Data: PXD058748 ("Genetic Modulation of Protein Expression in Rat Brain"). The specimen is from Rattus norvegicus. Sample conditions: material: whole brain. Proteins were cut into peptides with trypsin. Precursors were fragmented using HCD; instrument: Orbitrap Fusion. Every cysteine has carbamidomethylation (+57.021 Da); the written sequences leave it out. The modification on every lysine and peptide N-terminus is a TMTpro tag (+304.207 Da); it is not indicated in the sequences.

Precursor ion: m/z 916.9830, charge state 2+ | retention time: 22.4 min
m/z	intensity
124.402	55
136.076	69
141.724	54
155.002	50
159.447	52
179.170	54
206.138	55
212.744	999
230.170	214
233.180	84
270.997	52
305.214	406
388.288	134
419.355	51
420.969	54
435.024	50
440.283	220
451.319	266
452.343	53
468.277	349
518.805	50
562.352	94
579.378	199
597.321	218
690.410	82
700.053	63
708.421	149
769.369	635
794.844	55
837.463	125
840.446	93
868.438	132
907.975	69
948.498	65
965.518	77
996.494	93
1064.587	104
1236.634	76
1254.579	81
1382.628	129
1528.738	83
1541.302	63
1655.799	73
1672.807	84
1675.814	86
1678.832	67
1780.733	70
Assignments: 451.319 -> y1 +K, 579.378 -> y2 +Q, 708.421 -> y3 +E, 837.463 -> y4 +E, 965.518 -> y5 +Q, 1064.587 -> y6 +V, 1236.634 -> y8 +GD, 468.277 -> b1 +Y, 597.321 -> b2 +E, 769.369 -> b4 +GD, 868.438 -> b5 +V, 996.494 -> b6 +Q, 1254.579 -> b8 +EE, 1382.628 -> b9 +Q, 562.352 -> y2-17, 690.410 -> y3-18, 948.498 -> y5-17, 440.283 -> a1, 840.446 -> a5, 907.975 -> p-18^2, 136.076 -> immonium Y, 305.214 -> whole tag
Putative peptide: YEGDVQEEQK
Confidence in the match: very strong
Mods: only the fixed ones | Elemental formula: C67[13C]14H127N15[15N]4O28 | Mass error: +3.6 ppm | Bond coverage: 8 of 9